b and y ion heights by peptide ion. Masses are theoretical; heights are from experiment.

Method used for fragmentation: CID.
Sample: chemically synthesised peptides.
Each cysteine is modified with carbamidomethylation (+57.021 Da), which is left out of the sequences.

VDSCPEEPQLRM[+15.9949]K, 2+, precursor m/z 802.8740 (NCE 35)
450.2493   6% (y3+)
462.1653   3% (b4+)
523.7686   2% (y8++)
563.3334   3% (y4+)
572.2950   23% (y9++)
652.3103   6% (y10++)
656.3035   13% (b11++)
688.2607   5% (b6+)
695.8263   100% (y11++)
729.8212   2% (b12++)
753.3398   6% (y12++)
788.4447   34% (y6+)
817.3033   3% (b7+)
917.4873   8% (y7+)
1143.5826   21% (y9+)
1155.4987   2% (b10+)
1311.5997   2% (b11+)

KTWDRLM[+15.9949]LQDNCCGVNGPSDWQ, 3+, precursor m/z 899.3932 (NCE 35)
333.1557   8% (y2+)
400.7243   2% (b6++)
448.1827   2% (y3+)
474.2420   6% (b7++)
531.2562   11% (b4+)
594.8134   18% (b9++)
632.2675   11% (y5+)
652.3268   18% (b10++)
687.3573   2% (b5+)
689.2889   30% (y6+)
709.3483   12% (b11++)
789.3636   15% (b12++)
800.4413   5% (b6+)
803.3318   34% (y7+)
869.3789   23% (b13++)
947.4767   95% (b7+)
959.4218   7% (y9+)
1004.4453   79% (b16++)
1032.9561   28% (b17++)
1060.5608   2% (b8+)
1081.4824   3% (b18++)
1083.4617   4% (y18++)
1119.4524   3% (y10+)
1124.9984   22% (b19++)
1140.9752   2% (y19++)
1182.5120   80% (b20++)
1188.6194   1% (b9+)
1234.0148   4% (y20++)
1275.5516   100% (b21++)
1279.4830   4% (y11+)
1284.5387   2% (y21++)
1303.6464   2% (b10+)
1393.5260   5% (y12+)
1508.5529   4% (y13+)
1636.6115   1% (y14+)

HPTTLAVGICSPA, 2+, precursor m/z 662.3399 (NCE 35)
187.1077   6% (y2+)
235.1190   3% (b2+)
274.1397   14% (y3+)
311.1714   2% (b6++)
434.1704   31% (y4+)
437.2143   1% (b4+)
445.7584   7% (b9++)
525.7737   4% (b10++)
547.2545   8% (y5+)
550.2984   9% (b5+)
569.2897   16% (b11++)
604.2759   86% (y6+)
617.8161   8% (b12++)
621.3355   19% (b6+)
703.3444   19% (y7+)
720.4039   100% (b7+)
774.3815   13% (y8+)
777.4254   11% (b8+)
887.4655   2% (y9+)
890.5094   62% (b9+)
1050.5400   30% (b10+)
1089.5609   2% (y11+)
1137.5721   76% (b11+)

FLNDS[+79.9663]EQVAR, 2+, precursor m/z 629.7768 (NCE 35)
246.1561   48% (y2+)
261.1598   48% (b2+)
301.6665   26% (y5++)
345.2245   30% (y3+)
375.2027   21% (b3+)
385.1656   11% (y6++)
442.6791   100% (y7++)
473.2831   30% (y4+)
490.2296   29% (b4+)
499.7006   49% (y8++)
556.2426   28% (y9++)
602.3256   61% (y5+)
657.2280   4% (b5+)
769.3240   39% (y6+)
786.2706   14% (b6+)
884.3510   24% (y7+)
914.3292   10% (b7+)
998.3939   99% (y8+)
1013.3976   13% (b8+)
1084.4347   7% (b9+)
1111.4779   7% (y9+)

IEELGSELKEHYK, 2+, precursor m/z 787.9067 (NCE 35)
243.1339   15% (b2+)
310.1761   19% (y2+)
372.1765   28% (b3+)
447.2350   21% (y3+)
485.2606   6% (b4+)
500.2715   3% (b9++)
517.2693   3% (y8++)
542.2820   6% (b5+)
545.7800   6% (y9++)
576.2776   30% (y4+)
602.3220   46% (y10++)
629.3141   4% (b6+)
633.3223   25% (b11++)
666.8433   76% (y11++)
704.3726   30% (y5+)
714.8539   61% (b12++)
731.3646   33% (y12++)
758.3567   12% (b7+)
817.4567   28% (y6+)
871.4407   9% (b8+)
946.4993   21% (y7+)
999.5357   8% (b9+)
1033.5312   30% (y8+)
1090.5527   100% (y9+)
1128.5782   23% (b10+)
1203.6368   27% (y10+)
1265.6372   36% (b11+)
1332.6794   14% (y11+)
1428.7006   16% (b12+)
1461.7220   1% (y12+)

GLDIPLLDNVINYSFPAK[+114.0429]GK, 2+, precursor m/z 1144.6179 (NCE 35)
399.2238   4% (b4+)
446.2722   12% (y3+)
496.2766   3% (b5+)
517.3093   4% (y4+)
609.3607   8% (b6+)
614.3621   100% (y5+)
722.4447   10% (b7+)
726.3857   1% (y12++)
761.4304   29% (y6+)
837.4716   7% (b8+)
840.4412   3% (y14++)
848.4625   58% (y7+)
945.5096   94% (y16++)
951.5146   4% (b9+)
1002.0516   49% (y17++)
1011.5258   30% (y8+)
1050.5830   25% (b10+)
1059.5652   7% (y18++)
1116.1072   5% (y19++)
1125.5687   62% (y9+)
1163.6670   12% (b11+)
1238.6528   57% (y10+)
1277.7100   12% (b12+)
1337.7212   10% (y11+)
1440.7733   12% (b13+)
1451.7642   30% (y12+)
1527.8053   9% (b14+)
1566.7911   34% (y13+)
1674.8738   24% (b15+)
1679.8751   19% (y14+)
1771.9265   1% (b16+)
1792.9592   4% (y15+)
1842.9636   3% (b17+)
1890.0120   27% (y16+)

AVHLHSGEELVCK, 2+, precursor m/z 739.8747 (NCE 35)
307.1435   26% (y2+)
308.1717   26% (b3+)
323.1770   2% (b6++)
351.6877   2% (b7++)
406.2119   5% (y3+)
417.7049   7% (y7++)
421.2558   19% (b4+)
461.2209   9% (y8++)
480.7303   9% (b9++)
519.2960   21% (y4+)
529.7504   12% (y9++)
537.2723   19% (b10++)
558.3147   26% (b5+)
586.8066   14% (b11++)
645.3467   28% (b6+)
648.3385   26% (y5+)
654.8219   100% (y11++)
666.8219   12% (b12++)
702.3682   7% (b7+)
704.3561   40% (y12++)
831.4108   7% (b8+)
834.4026   28% (y7+)
921.4346   49% (y8+)
960.4534   23% (b9+)
1058.4935   84% (y9+)
1073.5375   16% (b10+)
1171.5776   42% (y10+)
1172.6058   58% (b11+)
1308.6365   2% (y11+)
1332.6365   9% (b12+)

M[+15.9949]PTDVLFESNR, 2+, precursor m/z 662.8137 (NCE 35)
245.0954   30% (b2+)
289.1619   6% (y2+)
326.6561   2% (y5++)
346.1431   6% (b3+)
376.1939   40% (y3+)
383.1981   2% (y6++)
432.7323   2% (y7++)
461.1701   16% (b4+)
490.2458   3% (y8++)
505.2365   60% (y4+)
540.7697   5% (y9++)
560.2385   30% (b5+)
589.2960   68% (y10++)
652.3049   100% (y5+)
673.3225   16% (b6+)
765.3890   95% (y6+)
820.3909   13% (b7+)
864.4574   33% (y7+)
949.4335   16% (b8+)
979.4843   43% (y8+)
1036.4656   2% (b9+)
1080.5320   46% (y9+)
1150.5085   3% (b10+)
1177.5848   16% (y10+)

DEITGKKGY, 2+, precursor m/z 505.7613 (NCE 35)
182.0812   4% (y1+)
239.1026   8% (y2+)
245.0768   59% (b2+)
327.1845   12% (y6++)
358.1609   11% (b3+)
367.1976   16% (y3+)
383.7265   72% (y7++)
415.2243   18% (b8++)
448.2478   45% (y8++)
459.2086   10% (b4+)
495.2926   4% (y4+)
552.3140   45% (y5+)
653.3617   100% (y6+)
766.4457   29% (y7+)
772.4199   8% (b7+)
829.4414   4% (b8+)

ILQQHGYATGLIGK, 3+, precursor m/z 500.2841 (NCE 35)
204.1343   2% (y2+)
227.1754   23% (b2+)
294.6894   2% (y6++)
310.6794   2% (b5++)
317.2183   2% (y3+)
355.2340   3% (b3+)
420.7218   5% (b7++)
456.2403   3% (b8++)
483.2926   2% (b4+)
487.3239   8% (y5+)
508.7798   3% (y10++)
572.8091   8% (y11++)
588.3715   11% (y6+)
591.8170   2% (b11++)
620.3515   8% (b5+)
636.8384   100% (y12++)
659.4086   15% (y7+)
693.3804   92% (y13++)
822.4720   2% (y8+)
879.4935   3% (y9+)
1016.5524   3% (y10+)